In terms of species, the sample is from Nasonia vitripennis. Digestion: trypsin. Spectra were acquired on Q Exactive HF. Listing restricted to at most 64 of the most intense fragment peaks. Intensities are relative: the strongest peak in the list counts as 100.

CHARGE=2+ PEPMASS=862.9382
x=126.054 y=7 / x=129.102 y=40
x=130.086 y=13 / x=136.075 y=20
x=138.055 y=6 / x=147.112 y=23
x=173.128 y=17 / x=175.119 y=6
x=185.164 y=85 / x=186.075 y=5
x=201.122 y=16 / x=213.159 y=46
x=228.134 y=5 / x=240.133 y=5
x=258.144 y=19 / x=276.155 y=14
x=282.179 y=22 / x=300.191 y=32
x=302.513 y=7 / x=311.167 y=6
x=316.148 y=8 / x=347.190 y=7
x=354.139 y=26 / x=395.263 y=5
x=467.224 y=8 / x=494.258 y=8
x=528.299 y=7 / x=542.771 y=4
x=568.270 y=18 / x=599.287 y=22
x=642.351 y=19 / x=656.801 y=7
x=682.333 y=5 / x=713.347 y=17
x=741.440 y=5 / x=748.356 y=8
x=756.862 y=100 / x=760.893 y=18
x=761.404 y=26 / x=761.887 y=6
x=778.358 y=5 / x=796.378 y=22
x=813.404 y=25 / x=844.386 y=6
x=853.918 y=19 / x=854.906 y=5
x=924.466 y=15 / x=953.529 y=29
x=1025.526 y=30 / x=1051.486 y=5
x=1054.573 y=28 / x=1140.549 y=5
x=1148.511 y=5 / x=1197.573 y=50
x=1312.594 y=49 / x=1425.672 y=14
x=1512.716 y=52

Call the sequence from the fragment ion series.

The 2+ precursor ion, m/z 862.9382, has neutral mass 1723.862 Da.

y ladder as read from the C-terminus, with water plus a proton (19.018) as the base:
y1 147.112: +128.094 = K
y2 276.155: +129.043 = E
y3 347.190: +71.035 = A
y4 494.258: +147.068 = F
y6 682.333: +188.075 = a gap consistent with G + M, or S + T
y7 796.378: +114.045 = N
y8 924.466: +128.088 = K
y9 1025.526: +101.060 = T
y10 1140.549: +115.023 = D
y11 1197.573: +57.024 = G
y12 1312.594: +115.021 = D
y13 1425.672: +113.078 = L/I
y14 1512.716: +87.044 = S
Taking the last y ion from MH+ leaves 212.15 = a gap consistent with L/I + V

Reading from the N-terminal end, the b series starts at a proton (1.007):
b2 213.159: +212.152 = a gap consistent with L/I + V
b3 300.191: +87.032 = S
b5 528.299: +228.108 = a gap consistent with D + L/I, or E + V, or M + P

Together the steps give <gap 212.152>SLDGDTKN<gap 188.075>FAEK, with each open stretch written as its mass. L is written for L/I.

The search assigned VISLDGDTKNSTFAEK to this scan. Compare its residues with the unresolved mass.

212.152 Da is VI, whose residues add up to 212.152.
188.075 Da is ST, whose residues add up to 188.080.
The peptide's calculated mass is 1723.863 Da.

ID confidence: 0.99
Peak identities:
m/z 147.112: y1
m/z 276.155: y2
m/z 347.190: y3
m/z 494.258: y4
m/z 682.333: y6
m/z 796.378: y7
m/z 924.466: y8
m/z 1025.526: y9
m/z 1140.549: y10
m/z 1197.573: y11
m/z 599.287: y11++
m/z 1312.594: y12
m/z 656.801: y12++
m/z 1425.672: y13
m/z 713.347: y13++
m/z 1512.716: y14
m/z 756.862: y14++
m/z 813.404: y15++
m/z 213.159: b2
m/z 300.191: b3
m/z 528.299: b5
m/z 129.102: y1-H2O
m/z 130.086: y1-NH3
m/z 258.144: y2-H2O
m/z 778.358: y7-H2O
m/z 748.356: y14-NH3++
m/z 282.179: b3-H2O
m/z 395.263: b4-H2O
m/z 185.164: a2
m/z 853.918: precursor-H2O++
m/z 173.128: int IS-CO
m/z 201.122: int IS
m/z 316.148: int SLD